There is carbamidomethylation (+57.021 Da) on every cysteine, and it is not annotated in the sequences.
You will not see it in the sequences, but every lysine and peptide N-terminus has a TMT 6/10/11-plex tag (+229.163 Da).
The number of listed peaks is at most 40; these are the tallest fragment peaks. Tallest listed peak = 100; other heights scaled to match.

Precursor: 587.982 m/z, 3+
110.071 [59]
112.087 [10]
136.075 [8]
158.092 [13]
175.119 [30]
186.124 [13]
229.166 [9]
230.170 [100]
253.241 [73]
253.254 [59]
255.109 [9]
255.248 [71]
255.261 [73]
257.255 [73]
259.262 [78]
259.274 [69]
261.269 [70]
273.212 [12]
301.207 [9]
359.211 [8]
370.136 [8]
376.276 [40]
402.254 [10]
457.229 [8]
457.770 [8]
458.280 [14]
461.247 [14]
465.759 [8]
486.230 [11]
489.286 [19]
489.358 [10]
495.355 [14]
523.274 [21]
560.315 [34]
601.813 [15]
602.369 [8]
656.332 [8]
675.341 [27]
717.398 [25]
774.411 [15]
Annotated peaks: imm. R-NH3 112.087 | y_1-NH3+ 158.092 | y_1+ 175.119 | whole tag 230.170 | a_1+ 273.212 | b_1+ 301.207 | b_2+ 402.254 | y_4+ 461.247 | y_8++ 465.759 | int(N(deam)DRV) 486.230 | b_3+ 489.286 | y_9++ 523.274 | y_5+ 560.315 | b_9++ 601.813 | b_4+ 602.369 | y_6+ 675.341 | b_5+ 717.398 | y_7+ 774.411
Peptide matches:
1) ATSLN(deam)DRVDVANTR [99%]
Intensity explained: 33%
Cleavages seen: 11 of 13
Protein: Synaptosomal-associated protein (MGAL_10B074898, A0A8B6G932)
Protein's organism: Mytilus galloprovincialis
Stretches of unproven order: A11-T13

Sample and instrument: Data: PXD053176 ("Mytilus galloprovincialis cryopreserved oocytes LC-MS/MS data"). Sample species: Mytilus galloprovincialis. Protein extraction, acetone precipitation, TCEP reduction, iodoacetamide alkylation, trypsin digestion, TMT10plex labelling, multiplexing and pre-fractionation into 8 fractions; LC-ESI-MS/MS on an LTQ Orbitrap Elite. The sample: material: oocytes; multiplexed conditions: seawater control, DMSO 1.5 M, ethylene glycol 1.5 M, each cryoprotectant with flash freezing or monitored slow freezing; fraction: 3. The proteins underwent trypsin digestion. MS instrument: LTQ Orbitrap Elite.